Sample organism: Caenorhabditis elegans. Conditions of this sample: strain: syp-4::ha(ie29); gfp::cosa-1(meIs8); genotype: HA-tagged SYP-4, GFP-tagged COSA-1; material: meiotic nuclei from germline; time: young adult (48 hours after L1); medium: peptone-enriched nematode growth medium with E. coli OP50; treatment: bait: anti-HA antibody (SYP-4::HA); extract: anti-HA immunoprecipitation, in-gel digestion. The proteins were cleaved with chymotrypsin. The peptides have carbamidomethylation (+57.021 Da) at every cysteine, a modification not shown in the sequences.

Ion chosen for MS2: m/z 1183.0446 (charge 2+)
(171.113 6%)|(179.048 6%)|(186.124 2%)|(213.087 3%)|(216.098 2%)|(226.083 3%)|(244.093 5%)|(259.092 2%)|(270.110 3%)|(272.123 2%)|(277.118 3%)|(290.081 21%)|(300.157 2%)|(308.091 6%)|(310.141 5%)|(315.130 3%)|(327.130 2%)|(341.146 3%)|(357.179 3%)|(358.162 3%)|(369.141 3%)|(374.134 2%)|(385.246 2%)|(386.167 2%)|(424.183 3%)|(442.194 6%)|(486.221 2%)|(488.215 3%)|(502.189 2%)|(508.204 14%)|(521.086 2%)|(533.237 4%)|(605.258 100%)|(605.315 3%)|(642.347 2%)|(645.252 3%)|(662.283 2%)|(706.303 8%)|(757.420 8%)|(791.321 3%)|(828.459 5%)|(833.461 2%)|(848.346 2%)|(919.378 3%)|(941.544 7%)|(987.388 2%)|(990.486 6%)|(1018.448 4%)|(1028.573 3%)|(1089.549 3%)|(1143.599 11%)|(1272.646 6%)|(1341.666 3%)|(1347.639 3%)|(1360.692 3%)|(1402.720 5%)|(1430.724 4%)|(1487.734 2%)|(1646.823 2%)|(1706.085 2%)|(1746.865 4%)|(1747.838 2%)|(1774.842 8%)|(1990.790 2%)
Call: AAENFEEQVEEVGKVTPPDGGY (secure, 99%)
Modified residues: none; Theoretical neutral mass: 2364.0758 Da; Backbone bonds with an ion: 12 of 21; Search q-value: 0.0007; Protein: Major facilitator superfamily (MFS) profile domain-containing protein (mct-2, Q9UAT3); Precursor neutral mass: 2364.075 Da; Specificity: one end was not made by the enzyme
Annotation: 508.20 = y5+, 605.26 = y6+ +P, 706.30 = y7+ +T, 990.49 = y10+ +GKV, 1089.55 = y11+ +V, 1347.64 = y13+ +EE, 272.12 = b3+ +AAE, 386.17 = b4+ +N, 533.24 = b5+ +F, 662.28 = b6+ +E, 791.32 = b7+ +E, 919.38 = b8+ +Q, 1018.45 = b9+ +V, 369.14 = b4-NH3+, 645.25 = b6-NH3+, 186.12 = internal-GK, 213.09 = internal-PD, 216.10 = internal-EN-CO, 226.08 = internal-EN-H2O, 244.09 = internal-EN, 259.09 = internal-EE, 270.11 = internal-PDG, 277.12 = internal-FE, 310.14 = internal-PPD, 315.13 = internal-AEN, 327.13 = internal-PDGG, 357.18 = internal-EQV, 358.16 = internal-VEE, 424.18 = internal-PPDGG, 486.22 = internal-EEQV